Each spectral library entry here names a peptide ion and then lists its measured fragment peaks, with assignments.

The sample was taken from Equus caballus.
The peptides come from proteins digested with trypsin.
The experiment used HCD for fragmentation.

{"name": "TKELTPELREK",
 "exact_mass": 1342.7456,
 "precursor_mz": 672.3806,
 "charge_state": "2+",
 "mz": [230.150, 341.182, 359.194, 399.223, 545.340, 643.340, 771.434, 872.487, 985.565, 986.540, 1096.600, 1114.606],
 "intensity": [44, 9, 26, 8, 10, 12, 100, 36, 42, 33, 10, 75],
 "ion": ["b2", "b3-H2O", "b3", "", "y4", "", "y6", "y7", "y8", "", "y9-H2O", "y9"]}
Conf.: secure, 99%

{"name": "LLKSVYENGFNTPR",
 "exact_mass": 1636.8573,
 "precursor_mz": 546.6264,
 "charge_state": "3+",
 "mz": [141.102, 143.118, 147.112, 155.081, 158.092, 159.091, 159.113, 167.081, 169.097, 171.113, 172.072, 173.092, 173.129, 175.119, 177.102, 183.149, 187.108, 187.144, 198.123, 199.180, 201.123, 209.091, 212.103, 213.087, 213.160, 215.139, 216.097, 216.136, 217.134, 226.118, 235.145, 240.135, 242.149, 242.186, 249.159, 255.145, 272.172, 277.154, 293.112, 303.177, 316.211, 329.190, 373.220, 456.291, 469.250, 470.237, 487.262, 570.337, 602.331, 634.331, 636.342, 675.363, 691.347, 706.348, 733.399, 747.383, 764.405, 765.395, 788.369, 805.397, 877.478, 878.475, 880.453, 917.397],
 "intensity": [4, 16, 10, 5, 12, 12, 16, 4, 4, 5, 9, 4, 9, 50, 3, 4, 11, 100, 4, 25, 8, 4, 9, 11, 4, 37, 4, 4, 9, 8, 4, 4, 4, 4, 8, 18, 18, 4, 4, 4, 3, 4, 13, 11, 8, 11, 47, 9, 12, 13, 9, 4, 17, 4, 17, 4, 18, 31, 5, 10, 13, 18, 9, 6],
 "ion": ["", "", "", "", "y1-NH3", "", "", "", "", "", "", "", "", "y1", "", "", "", "", "", "a2", "", "", "", "", "", "", "", "", "", "", "", "", "", "", "", "y2-NH3", "y2", "", "", "", "", "", "y3", "", "y4-H2O", "y4-NH3", "y4", "", "", "y5", "", "", "y6", "y12^2", "", "", "", "", "y7-NH3", "y7", "", "", "", ""]}
Conf.: secure, 99%

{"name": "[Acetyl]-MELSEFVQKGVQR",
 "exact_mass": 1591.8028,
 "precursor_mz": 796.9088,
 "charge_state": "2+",
 "mz": [143.118, 146.063, 147.113, 155.081, 158.092, 159.092, 159.112, 169.133, 173.128, 174.058, 175.119, 183.113, 183.150, 185.092, 187.107, 187.144, 197.128, 199.071, 199.108, 201.123, 212.103, 215.139, 217.081, 219.149, 226.118, 226.154, 227.102, 228.133, 239.150, 240.134, 244.166, 294.145, 303.100, 312.155, 330.167, 364.150, 388.190, 416.185, 459.267, 481.284, 485.206, 503.217, 538.299, 545.803, 570.336, 587.362, 589.321, 614.247, 645.862, 685.360, 697.404, 698.396, 710.384, 715.421, 788.387, 814.490, 944.535, 961.557, 1090.599, 1159.622, 1160.612, 1177.630, 1290.727, 1419.744],
 "intensity": [6, 31, 7, 7, 6, 20, 6, 7, 18, 69, 36, 8, 6, 5, 6, 5, 11, 5, 5, 18, 7, 12, 13, 6, 11, 7, 7, 7, 6, 13, 5, 10, 100, 23, 6, 10, 9, 39, 50, 7, 25, 13, 5, 6, 6, 35, 14, 21, 9, 6, 6, 13, 9, 60, 6, 54, 6, 58, 39, 5, 9, 93, 18, 8],
 "ion": ["", "a1", "", "", "y1-NH3", "", "", "", "int(LS-CO)", "b1", "y1", "int(LS-H2O)", "", "", "", "", "", "int(SE-H2O)", "", "int(LS)", "", "", "int(SE)", "", "", "", "", "int(VQ)", "", "", "", "", "b2", "int(ELS-H2O)", "int(ELS)", "int(SEF)", "a3", "b3", "y4", "y8^2", "b4-H2O", "b4", "", "y9^2", "y5-NH3", "y5", "y10^2", "b5-H2O", "y11^2", "", "", "y6-NH3", "y12^2", "y6", "", "y7", "y8-NH3", "y8", "y9", "y10-H2O", "y10-NH3", "y10", "y11", ""]}
Conf.: secure, 99%

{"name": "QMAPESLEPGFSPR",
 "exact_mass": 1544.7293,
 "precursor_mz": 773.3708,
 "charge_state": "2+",
 "mz": [141.102, 143.117, 147.112, 155.081, 159.092, 166.098, 167.081, 169.097, 173.128, 175.072, 175.119, 180.077, 184.108, 187.144, 199.107, 201.123, 212.139, 213.087, 214.101, 215.084, 215.138, 227.102, 232.111, 241.087, 242.095, 243.078, 243.134, 244.167, 255.145, 260.106, 268.110, 272.172, 296.126, 313.132, 314.115, 314.172, 331.143, 342.178, 359.202, 361.186, 389.181, 409.210, 427.218, 528.266, 556.257, 563.291, 599.300, 600.312, 608.306, 643.323, 660.346, 764.368, 771.383, 789.388, 868.397, 902.472, 971.499, 989.503, 1073.571, 1100.539, 1118.540, 1197.582, 1215.599, 1286.632],
 "intensity": [5, 4, 5, 4, 4, 7, 28, 6, 5, 2, 9, 4, 24, 7, 14, 6, 4, 2, 20, 3, 8, 23, 17, 6, 23, 11, 4, 2, 9, 26, 3, 10, 13, 20, 7, 2, 26, 4, 9, 2, 5, 5, 4, 4, 8, 2, 4, 5, 2, 9, 100, 9, 4, 19, 2, 12, 4, 31, 2, 4, 10, 3, 77, 23],
 "ion": ["int(AP-CO)", "", "", "int(PG)", "", "", "", "int(AP)", "int(SL-CO)", "", "y1", "", "", "", "int(PE-CO)", "int(SL)", "", "", "", "", "int(LE-CO)", "int(PE)", "a2", "", "b2-H2O", "b2-NH3", "int(LE)", "", "y2-NH3", "b2", "", "y2", "", "b3-H2O", "b3-NH3", "", "b3", "y3-NH3", "y3", "", "int(PGFS)", "", "int(PESL)", "", "int(PESLE)", "y5", "y11-H2O^2", "", "y11^2", "y6-NH3", "y6", "p-H2O^2", "y7-H2O", "y7", "", "y8", "y9-H2O", "y9", "", "y10-H2O", "y10", "y11-H2O", "y11", "y12"]}
Conf.: secure, 99%